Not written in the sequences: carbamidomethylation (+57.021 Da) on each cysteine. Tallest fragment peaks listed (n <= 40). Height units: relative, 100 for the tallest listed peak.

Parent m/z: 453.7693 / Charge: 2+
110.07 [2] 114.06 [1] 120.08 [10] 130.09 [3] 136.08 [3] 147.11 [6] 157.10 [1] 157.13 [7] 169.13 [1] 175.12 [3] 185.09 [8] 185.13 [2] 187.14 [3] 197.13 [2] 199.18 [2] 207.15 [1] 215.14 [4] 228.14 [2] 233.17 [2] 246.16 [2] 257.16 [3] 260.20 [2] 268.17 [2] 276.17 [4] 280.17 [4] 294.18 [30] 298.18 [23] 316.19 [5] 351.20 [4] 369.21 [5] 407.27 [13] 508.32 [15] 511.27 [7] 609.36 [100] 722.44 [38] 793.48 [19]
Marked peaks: 147.11 [y1+ +K]; 294.18 [y2+ +F]; 407.27 [y3+ +L]; 508.32 [y4+ +T]; 609.36 [y5+ +T]; 722.44 [y6+ +L]; 793.48 [y7+ +A]; 114.06 [b1+ +(ac)-A]; 185.09 [b2+ +A]; 298.18 [b3+ +L]; 130.09 [y1-NH3+]; 276.17 [y2-H2O+]; 280.17 [b3-H2O+]; 157.10 [a2+]; 157.13 [int. AL-CO]; 185.13 [int. AL]; 187.14 [int. LT-CO]; 197.13 [int. LT-H2O]; 215.14 [int. LT]; 316.19 [int. LTT]; 120.08 [F immonium]
Match: (ac)-AALTTLFK
Conf.: 0.99
Mods: acetylation on the N-terminus
Elemental formula: C43H71N9O12
Theoretical neutral mass: 905.5222 Da
Share of listed intensity explained: 88%
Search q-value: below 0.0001
Source protein: Cytosolic non-specific dipeptidase (CNDP2, Q96KP4)
Species: Homo sapiens
Observed mass: 905.524 Da
Residues whose order the peaks leave open: none

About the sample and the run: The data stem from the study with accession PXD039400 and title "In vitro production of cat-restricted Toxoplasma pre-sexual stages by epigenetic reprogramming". Species listed for the study: Homo sapiens and Toxoplasma gondii RH. The sample: strain: RH AP2XII-1 mAID / AP2XI-2 mAID; material: infected human foreskin fibroblast cells; genotype: AP2XII-1 and AP2XI-2 conditional double knockdown (auxin-inducible degron); treatment: indole-3-acetic acid (AP2 depletion); time: 48 h; medium: DMEM with 10% fetal bovine serum. Proteolysis: trypsin. For these measurements the instrument was Q Exactive HF.